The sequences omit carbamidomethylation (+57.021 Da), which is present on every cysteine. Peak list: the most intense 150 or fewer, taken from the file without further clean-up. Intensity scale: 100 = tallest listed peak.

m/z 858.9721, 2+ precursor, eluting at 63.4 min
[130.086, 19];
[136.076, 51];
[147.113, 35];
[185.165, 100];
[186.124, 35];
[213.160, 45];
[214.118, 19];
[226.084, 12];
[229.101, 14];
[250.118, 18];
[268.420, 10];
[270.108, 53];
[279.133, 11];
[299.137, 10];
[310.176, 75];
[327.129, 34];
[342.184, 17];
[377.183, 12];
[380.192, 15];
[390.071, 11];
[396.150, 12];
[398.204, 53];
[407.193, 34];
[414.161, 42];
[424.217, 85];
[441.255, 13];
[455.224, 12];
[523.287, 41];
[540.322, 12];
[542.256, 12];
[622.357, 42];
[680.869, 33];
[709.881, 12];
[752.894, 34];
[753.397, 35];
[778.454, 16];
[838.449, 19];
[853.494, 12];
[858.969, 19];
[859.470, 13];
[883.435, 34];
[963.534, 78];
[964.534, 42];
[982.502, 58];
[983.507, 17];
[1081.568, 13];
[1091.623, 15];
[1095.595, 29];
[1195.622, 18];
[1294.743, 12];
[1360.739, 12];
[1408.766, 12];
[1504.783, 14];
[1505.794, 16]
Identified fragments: 147.11 y1, 310.18 y2, 424.22 y3, 523.29 y4, 622.36 y5, 963.53 y8, 1091.62 y9, 1360.74 y12, 680.87 y12²⁺, 1504.78 y14, 752.89 y14²⁺, 213.16 b2, 982.50 b10, 1095.60 b11, 130.09 y1-NH3, 407.19 y3-NH3, 185.17 a2, 858.97 precursor²⁺, 186.12 internal VN-CO, 214.12 internal VN, 229.10 internal PM, 270.11 internal PGD, 299.14 internal SGPG, 327.13 internal GPGD, 342.18 internal PMI, 377.18 internal VNY, 398.20 internal PGDK, 441.26 internal PMIV, 540.32 internal PMIVV, 136.08 Imm-Y, 753.40 y14²⁺+i, 859.47 precursor²⁺+i, 964.53 y8+i, 983.51 b10+i, 1505.79 y14+i
Top candidate: VISGPGDKPMIVVNYK
Posterior probability: 99%
PTMs: none; Chemical formula: C78H129N19O22S; Share of listed intensity explained: 80%; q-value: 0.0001; Protein: Heat shock cognate 70 kDa protein (KK1_021817, A0A151TME6); Location: 97-112; Taxon: Cajanus cajan; Neutral mass: 1715.930 Da; Residues the ladder does not order: V1-I2, S3-G4, P5-D7, P9-M10

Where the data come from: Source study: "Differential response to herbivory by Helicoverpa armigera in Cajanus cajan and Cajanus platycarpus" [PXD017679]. The specimen is from Cajanus cajan. Leaf proteomes of pod borer susceptible Cajanus cajan and resistant wild relative Cajanus platycarpus are compared after Helicoverpa armigera herbivory. The design likely includes control and herbivore-fed leaves at time points such as 96 h. Experimental condition: material: leaf. Digest: trypsin. The mass spectrometer was Q Exactive HF.